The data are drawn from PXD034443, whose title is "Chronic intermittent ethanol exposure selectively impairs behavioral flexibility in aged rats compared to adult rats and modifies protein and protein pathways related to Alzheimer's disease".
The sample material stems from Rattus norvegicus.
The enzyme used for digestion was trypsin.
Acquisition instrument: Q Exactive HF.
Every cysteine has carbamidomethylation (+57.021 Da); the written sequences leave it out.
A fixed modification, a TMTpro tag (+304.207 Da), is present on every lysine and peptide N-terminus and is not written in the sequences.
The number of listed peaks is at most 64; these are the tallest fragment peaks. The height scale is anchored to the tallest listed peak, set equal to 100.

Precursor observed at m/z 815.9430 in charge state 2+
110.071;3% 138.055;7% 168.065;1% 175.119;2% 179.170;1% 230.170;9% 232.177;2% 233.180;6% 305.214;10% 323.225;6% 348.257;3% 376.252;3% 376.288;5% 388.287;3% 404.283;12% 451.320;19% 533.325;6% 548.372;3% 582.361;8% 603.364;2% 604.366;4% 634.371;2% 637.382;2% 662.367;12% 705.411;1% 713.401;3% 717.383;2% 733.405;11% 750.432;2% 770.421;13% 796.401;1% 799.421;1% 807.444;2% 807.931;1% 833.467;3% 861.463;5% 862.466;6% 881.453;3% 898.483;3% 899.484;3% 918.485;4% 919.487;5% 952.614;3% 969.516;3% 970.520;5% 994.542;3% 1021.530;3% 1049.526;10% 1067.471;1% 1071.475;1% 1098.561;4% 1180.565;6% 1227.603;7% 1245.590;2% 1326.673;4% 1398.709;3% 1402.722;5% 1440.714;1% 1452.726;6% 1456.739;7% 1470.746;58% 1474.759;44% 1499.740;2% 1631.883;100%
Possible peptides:
1. VEEAQGMMK (prob. 99%)
Mods: only the fixed ones | Theoretical neutral mass: 1629.8715 Da | Precursor mass error: -0.1 ppm
Fragment assignments: 305.214: tag ion, 376.288: a1, 404.283: b1, 451.320: y1, 533.325: b2, 582.361: y2, 634.371: a3, 662.367: b3, 705.411: a4, 713.401: y3, 733.405: b4, 770.421: y4, 833.467: a5, 861.463: b5, 881.453: y5-17, 898.483: y5, 918.485: b6, 919.487: b6 M+1, 969.516: y6, 1021.530: a7, 1049.526: b7, 1098.561: y7, 1180.565: b8, 1227.603: y8